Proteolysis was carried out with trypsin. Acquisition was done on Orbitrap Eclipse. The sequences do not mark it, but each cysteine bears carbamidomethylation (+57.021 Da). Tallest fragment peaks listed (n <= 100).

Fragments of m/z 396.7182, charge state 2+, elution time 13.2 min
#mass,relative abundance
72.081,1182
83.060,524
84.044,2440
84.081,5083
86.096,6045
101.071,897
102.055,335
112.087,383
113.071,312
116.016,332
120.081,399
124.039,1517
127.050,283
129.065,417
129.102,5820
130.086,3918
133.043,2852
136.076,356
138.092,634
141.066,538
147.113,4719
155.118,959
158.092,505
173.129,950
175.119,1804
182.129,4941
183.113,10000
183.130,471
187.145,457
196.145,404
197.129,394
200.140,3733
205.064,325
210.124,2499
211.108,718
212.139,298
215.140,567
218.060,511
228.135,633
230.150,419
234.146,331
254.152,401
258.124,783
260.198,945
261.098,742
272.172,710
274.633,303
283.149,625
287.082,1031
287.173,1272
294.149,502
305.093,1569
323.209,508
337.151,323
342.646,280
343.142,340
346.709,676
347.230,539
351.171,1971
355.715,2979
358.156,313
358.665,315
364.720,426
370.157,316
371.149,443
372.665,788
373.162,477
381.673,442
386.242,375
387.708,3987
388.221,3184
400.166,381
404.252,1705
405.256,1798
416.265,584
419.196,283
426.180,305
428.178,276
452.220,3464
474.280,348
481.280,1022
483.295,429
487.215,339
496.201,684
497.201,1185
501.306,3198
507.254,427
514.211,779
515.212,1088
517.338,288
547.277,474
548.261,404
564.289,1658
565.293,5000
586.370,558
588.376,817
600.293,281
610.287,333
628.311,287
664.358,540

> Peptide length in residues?
Length: 7 residues.

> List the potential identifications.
{"QVLTGM[Oxidation]K": "99%"}

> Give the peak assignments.
72.08 is imm(V) | 84.04 is imm(Q-NH3) | 84.08 is imm(K-NH3) | 86.10 is imm(L/I) | 101.07 is a1 | 129.10 is y1-H2O | 130.09 is y1-NH3 | 147.11 is y1 | 200.14 is a2 | 210.12 is b2-H2O | 211.11 is b2-NH3 | 228.14 is b2 | 230.15 is y2-CH4SO | 283.15 is y5++ | 287.17 is y3-CH4SO | 294.15 is y2 | 323.21 is b3-H2O | 351.17 is y3 | 364.72 is precursor-CH4SO++ | 387.71 is precursor-H2O++ | 388.22 is y4-CH4SO | 419.20 is internal LTGM[Oxidation] | 452.22 is y4 | 481.28 is b5-H2O | 501.31 is y5-CH4SO | 565.29 is y5 | 628.31 is b6-H2O | 664.36 is y6

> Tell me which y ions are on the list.
y1, y2, y3, y4, y5 and y6.

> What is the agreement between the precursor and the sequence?
The theoretical m/z is 396.7178, which gives an error of +0.9 ppm.

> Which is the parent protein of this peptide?
peptidylprolyl isomerase (KIW84_054677, A0A9D5AEU5, Pisum sativum), residues 149 to 155.

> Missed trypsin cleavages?
No missed cleavages.